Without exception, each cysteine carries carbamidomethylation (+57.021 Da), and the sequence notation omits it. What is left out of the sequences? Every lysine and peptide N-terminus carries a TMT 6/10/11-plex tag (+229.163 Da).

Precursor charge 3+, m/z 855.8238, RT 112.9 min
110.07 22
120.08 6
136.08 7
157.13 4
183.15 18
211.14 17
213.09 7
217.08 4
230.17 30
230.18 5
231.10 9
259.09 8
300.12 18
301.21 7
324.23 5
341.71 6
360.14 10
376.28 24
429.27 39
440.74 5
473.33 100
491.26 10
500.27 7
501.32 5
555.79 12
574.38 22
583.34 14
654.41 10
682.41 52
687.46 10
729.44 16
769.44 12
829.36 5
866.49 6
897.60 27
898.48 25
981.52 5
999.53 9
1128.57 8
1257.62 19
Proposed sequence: AQPGVSETEEVALQPLLTPK
How sure: 99%
Modifications: only the fixed ones
Monoisotopic mass: 2564.4467 Da
Precursor error: +1.1 ppm
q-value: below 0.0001
Source protein: Palmitoyltransferase ZDHHC5 (ZDHHC5, Q9C0B5)
Residues: 642-661
Neutral mass: 2564.450 Da
Order not fixed by the main ion series: P3-G4, V11-Q14, P15-L16
Fragment ions:
183.15	internal-PL-CO
211.14	internal-PL
213.09	internal-ET-H2O
217.08	internal-SE
230.17	cleaved tag
231.10	internal-ET
259.09	internal-EE
301.21	b1
324.23	internal-PLL
360.14	internal-ETE
376.28	y1
429.27	b2
473.33	y2
574.38	y3
583.34	b4
654.41	a5
682.41	b5
687.46	y4
769.44	b6
897.60	y6
898.48	b7
981.52	b8-H2O
999.53	b8
1128.57	b9
1257.62	b10

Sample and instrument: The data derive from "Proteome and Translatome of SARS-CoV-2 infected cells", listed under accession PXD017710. Biological source: Homo sapiens. Conditions of this sample: run type: fraction series; material: cells; fraction: 4. The protein sample was treated with trypsin for digestion. Fragmentation by HCD; spectra measured on Q Exactive HF.